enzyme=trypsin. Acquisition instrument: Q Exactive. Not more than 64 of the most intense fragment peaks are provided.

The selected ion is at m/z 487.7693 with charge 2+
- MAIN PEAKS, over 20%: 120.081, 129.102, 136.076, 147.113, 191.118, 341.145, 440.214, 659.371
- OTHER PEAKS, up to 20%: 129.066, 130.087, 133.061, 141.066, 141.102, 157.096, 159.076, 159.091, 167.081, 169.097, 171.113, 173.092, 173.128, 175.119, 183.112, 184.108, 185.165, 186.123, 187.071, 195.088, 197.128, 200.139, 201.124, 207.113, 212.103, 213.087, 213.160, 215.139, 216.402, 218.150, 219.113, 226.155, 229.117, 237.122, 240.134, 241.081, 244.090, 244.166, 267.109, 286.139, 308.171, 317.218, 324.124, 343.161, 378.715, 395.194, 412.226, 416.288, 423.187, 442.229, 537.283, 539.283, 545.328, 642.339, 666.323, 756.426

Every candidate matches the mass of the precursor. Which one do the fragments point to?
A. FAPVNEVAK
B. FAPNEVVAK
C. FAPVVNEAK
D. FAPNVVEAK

Answer B: FAPNEVVAK. Ion types: b and y; matched: 7 for A, 9 for B, 6 for C and 7 for D.

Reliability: 0.99
Peak identities: {"120.08": "immonium F", "129.10": "y1-H2O", "130.09": "y1-NH3", "141.10": "internal AP-CO", "147.11": "y1", "169.10": "internal AP", "171.11": "internal VA", "184.11": "internal PN-CO", "191.12": "a2", "200.14": "y2-H2O", "201.12": "y2-NH3", "212.10": "internal PN", "218.15": "y2", "219.11": "b2", "229.12": "internal EV", "244.09": "internal NE", "317.22": "y3", "341.15": "internal PNE", "343.16": "internal NEV", "378.72": "y7^2+", "416.29": "y4", "440.21": "internal PNEV", "442.23": "internal NEVV", "539.28": "internal PNEVV", "545.33": "y5", "642.34": "y6-NH3", "659.37": "y6", "756.43": "y7"}